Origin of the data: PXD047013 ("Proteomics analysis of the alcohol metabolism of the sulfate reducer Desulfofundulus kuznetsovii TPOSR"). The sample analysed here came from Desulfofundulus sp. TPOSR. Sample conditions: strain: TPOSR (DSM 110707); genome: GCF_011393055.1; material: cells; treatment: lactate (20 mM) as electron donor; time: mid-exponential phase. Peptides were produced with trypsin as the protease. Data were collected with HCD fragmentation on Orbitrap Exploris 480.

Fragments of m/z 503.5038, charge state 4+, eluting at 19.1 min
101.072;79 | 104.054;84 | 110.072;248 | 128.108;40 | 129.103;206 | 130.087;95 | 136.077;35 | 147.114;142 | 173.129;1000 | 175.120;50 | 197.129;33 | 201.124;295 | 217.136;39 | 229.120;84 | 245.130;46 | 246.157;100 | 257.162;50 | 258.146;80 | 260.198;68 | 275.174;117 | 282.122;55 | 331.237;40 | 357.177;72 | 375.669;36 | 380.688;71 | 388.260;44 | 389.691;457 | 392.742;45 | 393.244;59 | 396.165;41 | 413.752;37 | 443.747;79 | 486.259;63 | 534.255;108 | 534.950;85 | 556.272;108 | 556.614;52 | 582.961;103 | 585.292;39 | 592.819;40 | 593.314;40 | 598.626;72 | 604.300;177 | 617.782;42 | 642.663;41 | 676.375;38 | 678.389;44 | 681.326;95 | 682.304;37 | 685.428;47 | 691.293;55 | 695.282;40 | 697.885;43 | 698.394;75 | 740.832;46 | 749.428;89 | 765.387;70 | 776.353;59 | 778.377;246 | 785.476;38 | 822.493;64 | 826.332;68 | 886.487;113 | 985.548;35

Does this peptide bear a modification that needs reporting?
Yes, specifically oxidation on M15.

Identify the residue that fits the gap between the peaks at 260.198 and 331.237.
Delta = 71.039; match: alanine (A) (residue mass 71.037).

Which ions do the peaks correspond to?
a2 = 173.13, b2 = 201.12, Imm-H = 110.07, y1-H2O = 129.10, y17+++ = 604.30, y1 = 147.11, y8 = 886.49, y1-NH3 = 130.09, y7 = 749.43, Imm-M = 104.05, b3 = 258.15, y8++ = 443.75, y14++ = 765.39, y2 = 260.20, y8-CH4SO = 822.49, int. GSH = 282.12, y7-CH4SO = 685.43, y6 = 678.39, int. GSHN = 396.17, y3 = 331.24, y16+++ = 585.29, y9 = 985.55

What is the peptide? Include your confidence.
SLGSHNANNMVHATM(+15.99)VALK - 99%

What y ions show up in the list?
y1, y2, y3, y6, y7, y8, y9, y14, y16 and y17.